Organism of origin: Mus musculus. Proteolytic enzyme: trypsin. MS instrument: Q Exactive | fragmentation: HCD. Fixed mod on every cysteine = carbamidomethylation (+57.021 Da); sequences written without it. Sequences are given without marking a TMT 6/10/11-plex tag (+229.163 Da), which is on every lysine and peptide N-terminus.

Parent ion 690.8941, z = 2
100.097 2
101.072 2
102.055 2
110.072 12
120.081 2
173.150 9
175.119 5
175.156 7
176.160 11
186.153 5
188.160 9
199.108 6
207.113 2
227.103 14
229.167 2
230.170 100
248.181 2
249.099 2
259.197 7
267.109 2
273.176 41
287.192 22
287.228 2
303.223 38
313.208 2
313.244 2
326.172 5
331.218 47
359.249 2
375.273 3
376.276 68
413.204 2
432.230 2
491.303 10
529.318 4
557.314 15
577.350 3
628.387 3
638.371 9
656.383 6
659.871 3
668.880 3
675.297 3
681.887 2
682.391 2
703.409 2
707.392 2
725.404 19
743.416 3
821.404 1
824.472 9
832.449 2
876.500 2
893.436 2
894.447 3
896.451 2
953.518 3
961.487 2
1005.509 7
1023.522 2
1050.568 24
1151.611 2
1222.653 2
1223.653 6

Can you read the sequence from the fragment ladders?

The precursor is at m/z 690.8941, its charge is 2+, and its neutral mass is 1379.774 Da.

y-ion ladder, read starting at the C-terminus, from H2O plus a proton (19.018):
y1 376.276: +357.258 = K(+229.16)
y2 491.303: +115.027 = D
y3 638.371: +147.068 = F
y4 725.404: +87.033 = S
y5 824.472: +99.068 = V
y6 953.518: +129.046 = E
y7 1050.568: +97.050 = P
From the end of the y ladder to the whole peptide (MH+): 330.21 = T with the terminal +229.16

b series read N-terminus first; origin at a proton (1.007):
b1 331.218: +330.211 = T with the terminal +229.16
b3 557.314: +226.096 = a gap consistent with E + P
b4 656.383: +99.069 = V
b5 743.416: +87.033 = S
b7 1005.509: +262.093 = a gap consistent with D + F, or M + M
The gap from the last b ion to the whole peptide (MH+, less water) is 357.26, which corresponds to K(+229.16)

The match is TPEVSFDK (calculated mass 1379.770 Da).

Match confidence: 99%
Peak labels:
ion	m/z
y1	376.276
y2	491.303
y3	638.371
y4	725.404
y5	824.472
y6	953.518
y7	1050.568
b1	331.218
b3	557.314
b4	656.383
b5	743.416
b7	1005.509
y1-NH3	359.249
y4-H2O	707.392
a1	303.223
a3	529.318
a4	628.387
precursor-H2O^2	681.887
internal-PE-CO	199.108
internal-PE	227.103
internal-PEV	326.172
internal-PEVS	413.204
internal-PEVSFD	675.297
E immonium	102.055
F immonium	120.081
tag ion	230.170
precursor-H2O^2 iso1	682.391